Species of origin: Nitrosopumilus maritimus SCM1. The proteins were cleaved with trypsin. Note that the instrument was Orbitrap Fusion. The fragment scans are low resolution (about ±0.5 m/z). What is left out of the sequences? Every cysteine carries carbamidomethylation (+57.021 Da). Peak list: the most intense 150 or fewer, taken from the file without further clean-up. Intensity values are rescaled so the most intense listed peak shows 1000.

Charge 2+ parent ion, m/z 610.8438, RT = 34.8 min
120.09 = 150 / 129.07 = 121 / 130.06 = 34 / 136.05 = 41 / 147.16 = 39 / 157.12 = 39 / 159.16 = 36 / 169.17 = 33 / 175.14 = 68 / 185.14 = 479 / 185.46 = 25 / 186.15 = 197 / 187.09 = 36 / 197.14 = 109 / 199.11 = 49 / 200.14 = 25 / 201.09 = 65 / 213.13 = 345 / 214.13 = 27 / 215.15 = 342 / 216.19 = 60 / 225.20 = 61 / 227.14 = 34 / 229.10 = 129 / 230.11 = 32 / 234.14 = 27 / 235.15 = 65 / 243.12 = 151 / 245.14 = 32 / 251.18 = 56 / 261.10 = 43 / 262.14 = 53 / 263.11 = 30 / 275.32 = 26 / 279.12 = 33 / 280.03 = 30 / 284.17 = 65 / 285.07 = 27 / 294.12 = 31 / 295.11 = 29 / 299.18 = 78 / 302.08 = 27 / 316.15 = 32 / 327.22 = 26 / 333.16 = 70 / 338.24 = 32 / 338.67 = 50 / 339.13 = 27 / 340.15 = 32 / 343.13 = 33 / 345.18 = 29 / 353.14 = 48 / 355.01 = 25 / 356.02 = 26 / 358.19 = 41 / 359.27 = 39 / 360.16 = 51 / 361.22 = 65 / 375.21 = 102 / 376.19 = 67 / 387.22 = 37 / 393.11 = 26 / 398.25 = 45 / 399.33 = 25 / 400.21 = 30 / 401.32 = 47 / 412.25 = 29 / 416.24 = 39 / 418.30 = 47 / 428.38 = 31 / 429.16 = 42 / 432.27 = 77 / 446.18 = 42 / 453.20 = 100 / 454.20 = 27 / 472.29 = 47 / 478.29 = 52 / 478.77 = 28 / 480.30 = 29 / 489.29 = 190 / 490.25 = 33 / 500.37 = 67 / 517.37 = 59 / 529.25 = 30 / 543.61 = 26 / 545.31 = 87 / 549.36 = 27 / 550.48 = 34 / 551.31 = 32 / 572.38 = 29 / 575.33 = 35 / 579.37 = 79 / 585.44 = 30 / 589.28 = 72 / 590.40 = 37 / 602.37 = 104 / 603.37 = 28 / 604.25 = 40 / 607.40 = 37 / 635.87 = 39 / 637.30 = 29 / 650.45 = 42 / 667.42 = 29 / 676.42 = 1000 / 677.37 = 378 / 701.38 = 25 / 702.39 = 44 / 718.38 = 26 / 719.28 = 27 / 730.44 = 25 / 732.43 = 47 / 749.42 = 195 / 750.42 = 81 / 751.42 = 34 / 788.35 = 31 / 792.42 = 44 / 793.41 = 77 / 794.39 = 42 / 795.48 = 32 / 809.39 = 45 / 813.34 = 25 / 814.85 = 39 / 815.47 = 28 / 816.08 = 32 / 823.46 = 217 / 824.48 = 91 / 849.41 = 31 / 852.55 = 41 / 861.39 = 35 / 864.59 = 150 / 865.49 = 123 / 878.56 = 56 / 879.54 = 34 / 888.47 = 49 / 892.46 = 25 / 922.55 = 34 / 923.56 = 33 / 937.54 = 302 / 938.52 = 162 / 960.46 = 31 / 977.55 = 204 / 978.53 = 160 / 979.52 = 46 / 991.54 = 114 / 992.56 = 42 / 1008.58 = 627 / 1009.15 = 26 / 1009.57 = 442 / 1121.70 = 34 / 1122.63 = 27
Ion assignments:
175.14 → y1
262.14 → y2
375.21 → y3
579.37 → y5
676.42 → y6
823.46 → y7
937.54 → y8
1008.58 → y9
1121.70 → y10
213.13 → b2
284.17 → b3
398.25 → b4
545.31 → b5
157.12 → y1-H2O
245.14 → y2-NH3
358.19 → y3-NH3
991.54 → y9-NH3
185.14 → a2
120.09 → immonium F
677.37 → y6 isotope
824.48 → y7 isotope
938.52 → y8 isotope
992.56 → y9-NH3 isotope
1122.63 → y10 isotope
Match: VLANFPGFISR
Posterior probability: 0.99
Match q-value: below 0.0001; Protein match: Antibiotic biosynthesis monooxygenase (Nmar_1116, A9A4N4); Location: 28-38